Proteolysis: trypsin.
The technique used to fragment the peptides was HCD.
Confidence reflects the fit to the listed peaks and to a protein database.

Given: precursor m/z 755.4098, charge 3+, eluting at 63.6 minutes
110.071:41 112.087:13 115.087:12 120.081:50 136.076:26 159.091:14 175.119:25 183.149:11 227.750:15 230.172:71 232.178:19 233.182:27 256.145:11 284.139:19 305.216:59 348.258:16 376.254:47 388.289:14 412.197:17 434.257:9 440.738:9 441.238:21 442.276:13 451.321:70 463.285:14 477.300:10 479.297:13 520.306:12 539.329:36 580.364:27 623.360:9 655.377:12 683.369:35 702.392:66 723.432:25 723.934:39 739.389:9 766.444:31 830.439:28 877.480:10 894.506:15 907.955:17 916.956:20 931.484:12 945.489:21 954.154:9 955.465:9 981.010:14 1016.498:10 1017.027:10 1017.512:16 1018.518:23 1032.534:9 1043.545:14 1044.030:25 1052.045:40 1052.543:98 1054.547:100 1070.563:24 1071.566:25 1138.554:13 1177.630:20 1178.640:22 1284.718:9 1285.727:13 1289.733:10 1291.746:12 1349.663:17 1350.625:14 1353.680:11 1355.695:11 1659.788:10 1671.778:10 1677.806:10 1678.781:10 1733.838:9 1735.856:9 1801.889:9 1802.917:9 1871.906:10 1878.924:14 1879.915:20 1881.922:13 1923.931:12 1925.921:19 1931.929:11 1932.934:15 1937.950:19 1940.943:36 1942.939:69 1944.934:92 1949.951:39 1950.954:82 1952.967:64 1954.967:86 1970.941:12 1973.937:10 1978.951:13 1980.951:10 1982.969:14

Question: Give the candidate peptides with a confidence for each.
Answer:
1) [TMTpro]-ASGYFTRPWQWEK[TMTpro], 99%

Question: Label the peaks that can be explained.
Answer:
y1: 451.32
y2: 580.36
y3: 766.44
y4: 894.51
y6: 1177.63
b1: 376.25
b2: 463.29
b3: 520.31
b4: 683.37
b5: 830.44
b6: 931.48
y4-NH3: 877.48
b7-NH3: 1070.56
a1: 348.26
a4: 655.38
Imm-R-NH3: 112.09
Imm-F: 120.08
Imm-Y: 136.08
Imm-W: 159.09
whole tag: 305.22
b7-NH3+i: 1071.57
y6+i: 1178.64

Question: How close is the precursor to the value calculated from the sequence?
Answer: With a calculated m/z of 755.4084, the error comes to +1.8 ppm.

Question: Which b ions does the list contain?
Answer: b1, b2, b3, b4, b5 and b6.